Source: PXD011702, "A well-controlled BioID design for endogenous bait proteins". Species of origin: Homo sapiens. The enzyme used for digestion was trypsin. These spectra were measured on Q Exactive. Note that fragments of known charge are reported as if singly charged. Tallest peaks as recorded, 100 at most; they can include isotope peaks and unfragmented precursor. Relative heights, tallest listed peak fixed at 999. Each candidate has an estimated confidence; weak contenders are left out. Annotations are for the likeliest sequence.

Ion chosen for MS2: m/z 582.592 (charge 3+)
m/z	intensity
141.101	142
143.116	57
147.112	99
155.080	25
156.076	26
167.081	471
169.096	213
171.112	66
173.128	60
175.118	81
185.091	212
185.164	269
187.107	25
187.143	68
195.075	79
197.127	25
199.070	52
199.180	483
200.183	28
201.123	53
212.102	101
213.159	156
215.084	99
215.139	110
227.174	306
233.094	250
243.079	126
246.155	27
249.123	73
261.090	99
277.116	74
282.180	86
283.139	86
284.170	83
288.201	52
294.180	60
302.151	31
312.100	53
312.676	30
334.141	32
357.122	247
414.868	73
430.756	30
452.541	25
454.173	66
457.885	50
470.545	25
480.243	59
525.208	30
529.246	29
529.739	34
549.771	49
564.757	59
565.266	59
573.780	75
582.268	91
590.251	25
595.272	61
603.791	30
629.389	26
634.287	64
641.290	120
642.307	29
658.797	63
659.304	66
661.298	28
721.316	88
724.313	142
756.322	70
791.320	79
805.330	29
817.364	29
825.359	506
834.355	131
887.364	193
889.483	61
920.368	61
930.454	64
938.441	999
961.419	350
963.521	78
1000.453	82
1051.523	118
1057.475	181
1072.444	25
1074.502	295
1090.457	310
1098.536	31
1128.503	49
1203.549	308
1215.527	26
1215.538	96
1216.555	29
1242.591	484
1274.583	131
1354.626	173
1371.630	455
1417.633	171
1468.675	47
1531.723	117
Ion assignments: y_1 147.112 | y_2 284.170 | y_4 805.330 | y_5 920.368 | y_7 1090.457 | y_8 1203.549 | y_9 1274.583 | y_10 1371.630 | y_10+++ 457.885 | b_2 261.090 | y_7-H2O 1072.444 | y_10-NH3 1354.626 | y_11-NH3 1468.675 | b_2-H2O 243.079 | b_3-H2O 357.122 | b_4-H2O 454.173 | b_5-H2O 525.208 | b_12-H2O++ 791.320 | a_2 233.094 | int. PAL 282.180 | int. NPA 283.139
Rank 1: EMNPALGIDC[Glutathione]LHK 90%
Modified residues: glutathionylation on C10
Calculated monoisotopic mass: 1744.7583 Da
Share of listed intensity explained: 24%
Cleavages seen: 9 of 12
Protein: T-complex protein 1 subunit epsilon (CCT5, P48643)
Residues: 484-496
Order not shown by the fragments: E1-M2, G7-I8, C10-L11